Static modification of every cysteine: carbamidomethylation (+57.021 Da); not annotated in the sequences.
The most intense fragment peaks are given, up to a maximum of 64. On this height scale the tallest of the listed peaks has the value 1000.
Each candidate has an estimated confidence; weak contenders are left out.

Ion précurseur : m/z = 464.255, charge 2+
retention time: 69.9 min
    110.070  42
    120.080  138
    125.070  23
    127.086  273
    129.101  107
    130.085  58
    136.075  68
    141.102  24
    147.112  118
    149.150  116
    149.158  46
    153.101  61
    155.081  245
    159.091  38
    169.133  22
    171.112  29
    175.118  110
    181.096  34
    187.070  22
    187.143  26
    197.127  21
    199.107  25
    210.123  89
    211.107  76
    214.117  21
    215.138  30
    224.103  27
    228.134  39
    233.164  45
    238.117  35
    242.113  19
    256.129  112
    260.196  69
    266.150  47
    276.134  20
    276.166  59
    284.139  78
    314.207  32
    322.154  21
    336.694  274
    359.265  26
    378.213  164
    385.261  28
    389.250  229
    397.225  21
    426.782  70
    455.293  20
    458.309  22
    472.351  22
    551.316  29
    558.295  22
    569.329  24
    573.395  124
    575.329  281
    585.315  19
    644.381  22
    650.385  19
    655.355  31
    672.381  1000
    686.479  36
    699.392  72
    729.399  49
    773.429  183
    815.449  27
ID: GPTPWLTR [high, 99%]
Modified residues: none | Molecular formula: C43H66N12O11 | Monoisotopic mass: 926.4974 Da | Share of listed intensity explained: 63% | Bond coverage: 6 of 7 | Species: Homo sapiens | Observed mass: 926.495 Da | Cleavage: one end was not made by the enzyme | Residues whose order the peaks leave open: G1-P2
Labelled peaks:
a2: 127.086
b2: 155.081
imm W: 159.091
int(PT-CO): 171.112
y1: 175.118
int(PT-H2O): 181.096
int(LT-CO): 187.143
int(LT-H2O): 197.127
int(PT): 199.107
int(LT): 215.138
a3: 228.134
b3-H2O: 238.117
b3: 256.129
y2: 276.166
int(PW): 284.139
y5^2: 336.694
y6-H2O^2: 378.213
y3: 389.250
int(PWL): 397.225
y4: 575.329
y5-NH3: 655.355
y5: 672.381
y6: 773.429

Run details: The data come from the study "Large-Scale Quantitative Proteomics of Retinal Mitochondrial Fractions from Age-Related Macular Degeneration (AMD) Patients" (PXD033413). Biological source: Homo sapiens. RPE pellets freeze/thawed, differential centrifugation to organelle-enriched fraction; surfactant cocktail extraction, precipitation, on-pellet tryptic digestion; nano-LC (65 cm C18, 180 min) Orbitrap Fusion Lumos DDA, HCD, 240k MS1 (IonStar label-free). The sample: material: retinal pigment epithelium, organelle-enriched fraction; clinical group: early AMD (Minnesota Grading System stage 2). The protein sample was treated with trypsin for digestion. Measured on Orbitrap Fusion Lumos.